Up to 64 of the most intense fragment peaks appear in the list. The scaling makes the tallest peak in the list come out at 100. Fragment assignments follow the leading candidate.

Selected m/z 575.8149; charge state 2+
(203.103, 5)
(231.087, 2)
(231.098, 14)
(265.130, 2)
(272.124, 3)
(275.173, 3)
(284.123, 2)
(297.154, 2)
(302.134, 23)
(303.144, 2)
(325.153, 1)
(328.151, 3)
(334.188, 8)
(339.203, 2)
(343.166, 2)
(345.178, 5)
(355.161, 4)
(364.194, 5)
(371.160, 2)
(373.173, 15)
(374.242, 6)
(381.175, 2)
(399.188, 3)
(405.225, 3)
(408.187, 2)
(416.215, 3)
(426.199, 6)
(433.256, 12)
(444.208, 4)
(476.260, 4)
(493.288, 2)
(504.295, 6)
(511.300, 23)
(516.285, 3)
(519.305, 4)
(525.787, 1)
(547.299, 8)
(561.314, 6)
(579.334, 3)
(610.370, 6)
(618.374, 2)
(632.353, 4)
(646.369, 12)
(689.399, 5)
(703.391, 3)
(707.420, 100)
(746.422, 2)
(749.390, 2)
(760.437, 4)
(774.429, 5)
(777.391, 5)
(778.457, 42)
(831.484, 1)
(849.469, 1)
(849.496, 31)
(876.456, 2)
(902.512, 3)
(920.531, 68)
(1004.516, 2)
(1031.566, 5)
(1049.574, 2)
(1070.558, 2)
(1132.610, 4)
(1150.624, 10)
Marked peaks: y2 at 275.173, y3 at 374.242, y4 at 511.300, y5 at 610.370, y6 at 707.420, y7 at 778.457, y8 at 849.496, y9 at 920.531, y10 at 1049.574, b2 at 231.098, b3 at 302.134, b4 at 373.173, b5 at 444.208, b8 at 777.391, b9 at 876.456, b10 at 1004.516, y4-H2O at 493.288, y10-H2O at 1031.566, y10-H2O²⁺ at 516.285, b3-H2O at 284.123, b4-H2O at 355.161, b5-H2O at 426.199, a2 at 203.103, a4 at 345.178, a5 at 416.215, a8 at 749.390, parent at 1150.624, internal EAA at 272.124, internal PVH at 334.188, internal AAPV at 339.203, internal APVH at 405.225, internal PVHV at 433.256, internal PVHVQ at 561.314
Ranked matches:
#1 TEAAAPVHVQK (99%)
Modified residues: none
Molecular formula: C50H83N15O16
Monoisotopic mass: 1149.6142 Da
Mass error: +0.9 ppm
Backbone bonds with an ion: 10 of 10
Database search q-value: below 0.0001
Source protein: Small ribosomal subunit protein uS9 (rpsI, Q57DW2)
Species: Brucella abortus
Observed mass: 1149.615 Da
Stretches of unproven order: none

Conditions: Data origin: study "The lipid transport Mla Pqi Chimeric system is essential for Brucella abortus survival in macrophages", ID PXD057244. The sample under study is from Brucella abortus. The sample: material: cell lysate; extract: Strep-tag affinity pull-down of MpcA (MagStrep XT beads). The peptides result from digestion with trypsin. The instrument in this experiment was timsTOF Pro.